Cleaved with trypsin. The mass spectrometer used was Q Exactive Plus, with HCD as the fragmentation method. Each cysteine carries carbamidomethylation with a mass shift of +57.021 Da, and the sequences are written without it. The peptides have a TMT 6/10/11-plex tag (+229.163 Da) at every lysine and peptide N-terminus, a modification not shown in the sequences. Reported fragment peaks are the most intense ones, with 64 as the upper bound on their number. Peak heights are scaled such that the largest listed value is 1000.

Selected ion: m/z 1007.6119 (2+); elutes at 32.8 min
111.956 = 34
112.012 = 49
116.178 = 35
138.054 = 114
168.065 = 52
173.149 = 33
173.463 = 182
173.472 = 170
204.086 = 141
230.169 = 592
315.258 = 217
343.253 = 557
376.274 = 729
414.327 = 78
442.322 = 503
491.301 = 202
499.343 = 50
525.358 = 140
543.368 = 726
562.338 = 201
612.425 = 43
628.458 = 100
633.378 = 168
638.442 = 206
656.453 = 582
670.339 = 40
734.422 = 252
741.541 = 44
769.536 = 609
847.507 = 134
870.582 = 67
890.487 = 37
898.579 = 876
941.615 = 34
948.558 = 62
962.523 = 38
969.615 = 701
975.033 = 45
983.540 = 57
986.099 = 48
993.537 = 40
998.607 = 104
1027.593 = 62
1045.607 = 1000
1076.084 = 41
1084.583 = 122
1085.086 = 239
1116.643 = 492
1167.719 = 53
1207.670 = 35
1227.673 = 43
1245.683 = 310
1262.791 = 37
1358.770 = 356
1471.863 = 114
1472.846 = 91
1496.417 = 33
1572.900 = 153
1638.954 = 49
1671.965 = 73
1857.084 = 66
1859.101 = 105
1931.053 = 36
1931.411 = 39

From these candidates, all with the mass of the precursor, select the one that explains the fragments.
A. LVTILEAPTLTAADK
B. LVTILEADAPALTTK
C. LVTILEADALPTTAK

Which one? A, LVTILEAPTLTAADK. Per candidate, the matched b and y ions number 23 for A, 16 for B and 16 for C.

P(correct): 99%
Peak assignments: 230.169 = cleaved tag; 315.258 = a(1); 343.253 = b(1); 376.274 = y(1); 414.327 = a(2); 442.322 = b(2); 491.301 = y(2); 525.358 = b(3)-H2O; 543.368 = b(3); 562.338 = y(3); 628.458 = a(4); 633.378 = y(4); 638.442 = b(4)-H2O; 656.453 = b(4); 734.422 = y(5); 741.541 = a(5); 769.536 = b(5); 847.507 = y(6); 870.582 = a(6); 898.579 = b(6); 941.615 = a(7); 948.558 = y(7); 969.615 = b(7); 998.607 = precursor-H2O²⁺; 1027.593 = y(8)-H2O; 1045.607 = y(8); 1116.643 = y(9); 1167.719 = b(9); 1227.673 = y(10)-H2O; 1245.683 = y(10); 1262.791 = b(10)-H2O; 1358.770 = y(11); 1471.863 = y(12); 1572.900 = y(13); 1638.954 = b(14); 1671.965 = y(14)